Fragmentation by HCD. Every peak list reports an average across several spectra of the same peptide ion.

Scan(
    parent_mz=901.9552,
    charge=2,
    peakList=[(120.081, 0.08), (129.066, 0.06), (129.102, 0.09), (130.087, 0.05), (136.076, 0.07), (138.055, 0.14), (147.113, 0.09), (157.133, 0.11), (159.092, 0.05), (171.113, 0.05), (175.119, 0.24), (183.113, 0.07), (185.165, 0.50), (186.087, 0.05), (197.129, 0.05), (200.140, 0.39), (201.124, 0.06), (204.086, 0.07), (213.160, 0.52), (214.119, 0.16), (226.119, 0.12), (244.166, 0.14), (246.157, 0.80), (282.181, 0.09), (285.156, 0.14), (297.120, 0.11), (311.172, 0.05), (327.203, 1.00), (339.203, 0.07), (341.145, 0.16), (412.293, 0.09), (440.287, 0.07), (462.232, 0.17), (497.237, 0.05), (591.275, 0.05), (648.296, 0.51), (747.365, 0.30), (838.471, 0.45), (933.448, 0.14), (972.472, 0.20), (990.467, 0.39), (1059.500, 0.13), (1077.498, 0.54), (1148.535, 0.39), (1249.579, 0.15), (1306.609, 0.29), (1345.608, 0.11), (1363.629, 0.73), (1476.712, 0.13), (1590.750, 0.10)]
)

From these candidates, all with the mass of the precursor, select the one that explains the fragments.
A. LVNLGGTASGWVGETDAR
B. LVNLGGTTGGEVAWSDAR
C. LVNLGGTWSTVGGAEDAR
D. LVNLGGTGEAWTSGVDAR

Pick A, LVNLGGTASGWVGETDAR.

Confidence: very strong
Annotated peaks:
175.119: y(1)
246.157: y(2)
462.232: y(4)
591.275: y(5)
648.296: y(6)
747.365: y(7)
933.448: y(8)
990.467: y(9)
1077.498: y(10)
1148.535: y(11)
1249.579: y(12)
1306.609: y(13)
1363.629: y(14)
1476.712: y(15)
1590.750: y(16)
213.160: b(2)
327.203: b(3)
440.287: b(4)
1345.608: y(14)-H2O
185.165: a(2)
412.293: a(4)
171.113: int. LG
214.119: int. VN
285.156: int. NLG
159.092: W immonium